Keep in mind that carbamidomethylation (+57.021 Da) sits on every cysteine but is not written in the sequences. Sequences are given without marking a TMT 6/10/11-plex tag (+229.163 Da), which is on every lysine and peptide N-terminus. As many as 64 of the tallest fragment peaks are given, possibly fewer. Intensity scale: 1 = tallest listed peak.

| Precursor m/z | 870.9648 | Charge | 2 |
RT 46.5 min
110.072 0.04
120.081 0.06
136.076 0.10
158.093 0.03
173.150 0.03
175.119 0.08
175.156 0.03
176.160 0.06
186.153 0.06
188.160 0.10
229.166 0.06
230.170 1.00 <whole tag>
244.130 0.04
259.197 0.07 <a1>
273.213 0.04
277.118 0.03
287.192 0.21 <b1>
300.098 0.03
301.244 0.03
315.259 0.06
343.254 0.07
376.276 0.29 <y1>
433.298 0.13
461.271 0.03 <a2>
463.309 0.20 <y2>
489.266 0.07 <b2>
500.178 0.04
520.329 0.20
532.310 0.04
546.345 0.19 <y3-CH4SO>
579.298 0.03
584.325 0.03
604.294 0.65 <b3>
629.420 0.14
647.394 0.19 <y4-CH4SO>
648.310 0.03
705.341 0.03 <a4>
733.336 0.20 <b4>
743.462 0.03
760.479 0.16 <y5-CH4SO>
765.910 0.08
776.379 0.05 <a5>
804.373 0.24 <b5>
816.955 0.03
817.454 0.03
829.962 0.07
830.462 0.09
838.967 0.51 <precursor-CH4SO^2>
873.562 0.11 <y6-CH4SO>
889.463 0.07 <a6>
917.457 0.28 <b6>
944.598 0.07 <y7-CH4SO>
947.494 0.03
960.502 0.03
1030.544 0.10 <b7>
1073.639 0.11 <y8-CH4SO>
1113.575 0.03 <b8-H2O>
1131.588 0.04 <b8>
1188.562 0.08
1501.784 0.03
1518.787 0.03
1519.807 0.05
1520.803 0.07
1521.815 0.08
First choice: GW(+15.99)DEALLTM(+15.99)SK
Posterior probability: 90%
Precursor error: -1.1 ppm | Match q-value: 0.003 | Source protein: Peptidyl-prolyl cis-trans isomerase FKBP3 (Fkbp3, Q62446) | Location: 174-184 | Neutral mass: 1739.915 Da

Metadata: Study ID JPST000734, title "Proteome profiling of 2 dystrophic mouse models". This one is from Mus musculus. Conditions of this sample: strain: C57BL/6 background; material: tibialis anterior muscle; health: mixed: healthy and Duchenne muscular dystrophy models; time: 16 weeks of age; multiplexed genotypes: wild type, mdx, mdx52 (3 mice each); fraction: IEF fraction 37. Digested with trypsin. The instrument in this experiment was Q Exactive; ions were fragmented by HCD.